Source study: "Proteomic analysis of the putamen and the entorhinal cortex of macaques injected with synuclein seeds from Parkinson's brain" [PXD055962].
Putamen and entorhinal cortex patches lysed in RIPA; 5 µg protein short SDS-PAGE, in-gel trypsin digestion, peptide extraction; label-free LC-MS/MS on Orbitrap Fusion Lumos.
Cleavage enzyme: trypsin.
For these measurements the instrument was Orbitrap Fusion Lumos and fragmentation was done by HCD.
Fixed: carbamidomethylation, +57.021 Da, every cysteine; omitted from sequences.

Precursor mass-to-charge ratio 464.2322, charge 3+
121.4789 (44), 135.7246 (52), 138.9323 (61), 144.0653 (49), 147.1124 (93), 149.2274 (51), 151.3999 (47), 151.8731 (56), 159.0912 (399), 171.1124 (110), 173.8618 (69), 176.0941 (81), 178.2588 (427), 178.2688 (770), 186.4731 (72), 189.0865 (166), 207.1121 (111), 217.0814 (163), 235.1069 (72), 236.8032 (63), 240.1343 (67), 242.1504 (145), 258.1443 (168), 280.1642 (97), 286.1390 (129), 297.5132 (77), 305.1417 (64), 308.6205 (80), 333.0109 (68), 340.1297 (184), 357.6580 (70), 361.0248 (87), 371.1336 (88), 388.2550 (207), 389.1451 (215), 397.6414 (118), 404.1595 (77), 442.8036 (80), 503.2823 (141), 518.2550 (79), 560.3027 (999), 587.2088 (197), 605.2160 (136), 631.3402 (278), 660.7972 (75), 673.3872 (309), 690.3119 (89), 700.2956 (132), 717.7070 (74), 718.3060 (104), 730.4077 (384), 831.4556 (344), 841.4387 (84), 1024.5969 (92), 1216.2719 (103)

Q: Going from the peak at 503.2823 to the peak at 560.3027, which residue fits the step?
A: A gap of 57.0204 fits glycine (G), residue mass 57.0215.

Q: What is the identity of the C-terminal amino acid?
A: Lysine (K).

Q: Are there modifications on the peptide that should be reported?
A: No reportable modification.

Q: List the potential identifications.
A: SEWSDLLGDLQK (prob. 99%)

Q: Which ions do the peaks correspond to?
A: y1 at 147.11, y3 at 388.26, y4 at 503.28, y5 at 560.30, y6 at 673.39, b2 at 217.08, b5 at 605.22, b6 at 718.31, y2-NH3 at 258.14, b5-H2O at 587.21, b6-H2O at 700.30, a2 at 189.09, a6 at 690.31, int. LGD at 286.14, int. WSD-H2O at 371.13, int. WSD at 389.15, immonium W at 159.09

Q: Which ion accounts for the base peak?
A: m/z 560.3027 is due to y5, that is, the last 5 residues (GDLQK), charge 1+.

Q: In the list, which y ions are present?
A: y1, y3, y4, y5 and y6.

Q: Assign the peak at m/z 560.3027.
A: m/z 560.3027, ion y5, the last 5 residues (GDLQK), charge 1+.

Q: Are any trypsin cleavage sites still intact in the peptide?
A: Count: 0.